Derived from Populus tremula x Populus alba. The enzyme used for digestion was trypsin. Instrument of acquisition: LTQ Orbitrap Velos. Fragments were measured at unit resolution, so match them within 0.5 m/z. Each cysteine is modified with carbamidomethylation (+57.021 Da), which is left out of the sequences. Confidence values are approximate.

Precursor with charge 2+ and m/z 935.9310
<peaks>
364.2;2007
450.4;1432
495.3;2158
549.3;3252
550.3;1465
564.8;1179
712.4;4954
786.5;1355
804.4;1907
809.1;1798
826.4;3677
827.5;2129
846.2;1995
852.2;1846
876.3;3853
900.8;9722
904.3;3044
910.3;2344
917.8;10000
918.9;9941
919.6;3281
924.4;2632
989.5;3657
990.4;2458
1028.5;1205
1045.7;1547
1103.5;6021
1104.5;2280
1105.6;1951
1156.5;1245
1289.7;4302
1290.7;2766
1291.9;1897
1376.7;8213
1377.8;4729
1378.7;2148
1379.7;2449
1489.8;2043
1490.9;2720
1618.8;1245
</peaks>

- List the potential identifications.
  GPVQLSWNYNYGQCGK (confidence 99%)

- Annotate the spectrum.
  - 1376.7: y11
- 1103.5: y9
- 712.4: y6
- 1377.8: y11+i
- 1289.7: y10
- 826.4: y7
- 989.5: y8
- 549.3: y5
- 1290.7: y10+i
- 1490.9: b13-17
- 990.4: y8+i
- 1379.7: b12
- 1104.5: y9+i
- 495.3: b5
- 827.5: y7+i
- 1489.8: y12 or b13-18
- 364.2: y3
- 1045.7: b9
- 550.3: y5+i
- 1028.5: b9-17